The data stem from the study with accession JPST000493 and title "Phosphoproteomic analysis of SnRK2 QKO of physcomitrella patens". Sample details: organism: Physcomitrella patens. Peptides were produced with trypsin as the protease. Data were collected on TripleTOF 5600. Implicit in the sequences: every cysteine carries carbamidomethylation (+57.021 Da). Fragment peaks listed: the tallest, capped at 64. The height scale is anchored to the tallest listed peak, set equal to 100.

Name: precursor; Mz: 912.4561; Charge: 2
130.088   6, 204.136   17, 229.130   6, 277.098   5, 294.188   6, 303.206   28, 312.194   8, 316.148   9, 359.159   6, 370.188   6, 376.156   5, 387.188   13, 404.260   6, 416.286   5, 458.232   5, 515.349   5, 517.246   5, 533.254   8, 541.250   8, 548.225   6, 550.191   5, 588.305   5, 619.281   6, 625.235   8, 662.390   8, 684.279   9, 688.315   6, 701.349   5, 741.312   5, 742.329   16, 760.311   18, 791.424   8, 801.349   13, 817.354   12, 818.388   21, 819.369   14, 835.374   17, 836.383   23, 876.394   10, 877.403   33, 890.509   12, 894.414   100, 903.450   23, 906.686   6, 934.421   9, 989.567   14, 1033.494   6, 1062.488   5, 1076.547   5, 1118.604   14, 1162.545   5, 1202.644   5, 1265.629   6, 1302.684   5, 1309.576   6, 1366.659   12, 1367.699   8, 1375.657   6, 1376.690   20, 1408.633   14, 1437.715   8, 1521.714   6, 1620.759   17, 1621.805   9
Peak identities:
mz,ion
204.14,y2 +GK
303.21,y3 +V
416.29,y4 +L
515.35,y5 +V
662.39,y6 +M(ox)
791.42,y7 +E
890.51,y8 +V
989.57,y9 +V
1118.60,y10 +E
1265.63,y11 +M(ox)
1437.72,y13 +AT
316.15,b3 +VTD
387.19,b4 +A
458.23,b5 +A
934.42,b9
1033.49,b10 +V
1162.55,b11 +E
1309.58,b12 +M(ox)
1408.63,b13 +V
1521.71,b14 +L
1620.76,b15 +V
130.09,y1-17
817.35,b8-18
903.45,parent-18^2+
359.16,int TDAA
376.16,int M(ox)EV
Proposed peptides:
1. VTDAATM(ox)EVVEM(ox)VLVGK | confident, 99%
Formula: C77H134N18O28S2; Calculated monoisotopic mass: 1822.9056 Da; Precursor error: -4.4 ppm; Intensity explained: 37%; Order not fixed by the main ion series: V1-D3, G16-K17